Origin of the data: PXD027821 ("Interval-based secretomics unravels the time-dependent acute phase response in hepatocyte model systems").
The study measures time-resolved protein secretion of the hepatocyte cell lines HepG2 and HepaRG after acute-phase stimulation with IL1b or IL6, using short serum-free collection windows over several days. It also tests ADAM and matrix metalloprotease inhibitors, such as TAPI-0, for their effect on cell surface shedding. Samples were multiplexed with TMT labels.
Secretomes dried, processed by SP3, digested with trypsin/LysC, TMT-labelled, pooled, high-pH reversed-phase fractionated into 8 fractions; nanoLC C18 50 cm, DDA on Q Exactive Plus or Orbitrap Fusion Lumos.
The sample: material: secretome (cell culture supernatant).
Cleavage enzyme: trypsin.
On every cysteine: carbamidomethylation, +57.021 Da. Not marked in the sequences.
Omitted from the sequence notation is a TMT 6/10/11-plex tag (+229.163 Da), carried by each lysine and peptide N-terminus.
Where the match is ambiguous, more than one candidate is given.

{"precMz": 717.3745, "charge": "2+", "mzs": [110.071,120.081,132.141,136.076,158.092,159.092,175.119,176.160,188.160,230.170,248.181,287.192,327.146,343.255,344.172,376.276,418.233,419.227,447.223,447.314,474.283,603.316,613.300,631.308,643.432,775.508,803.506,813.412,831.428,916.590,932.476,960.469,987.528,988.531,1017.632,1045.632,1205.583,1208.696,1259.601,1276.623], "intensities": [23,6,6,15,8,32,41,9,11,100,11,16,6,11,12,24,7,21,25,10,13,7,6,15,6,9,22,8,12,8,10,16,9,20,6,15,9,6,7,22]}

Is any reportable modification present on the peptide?
No modifications to list.

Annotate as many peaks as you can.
{"175.119": "y1", "474.283": "y3", "987.528": "y8", "287.192": "b1", "447.223": "b2", "631.308": "b4", "831.428": "b6", "960.469": "b7", "158.092": "y1-17", "344.172": "y2-17", "613.300": "b4-18", "813.412": "b6-18", "419.227": "a2", "603.316": "a4", "932.476": "a7", "159.092": "immonium W", "230.170": "intact tag"}

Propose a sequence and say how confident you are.
GCPSLSELWR
Estimated confidence: very strong, 99%

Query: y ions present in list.
y1, y3 and y8.

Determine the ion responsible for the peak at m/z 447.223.
m/z 447.223 represents b2, namely the first 2 residues (GC), charge 1+.

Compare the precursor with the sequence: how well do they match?
The theoretical m/z is 717.3741, which gives an error of +0.6 ppm.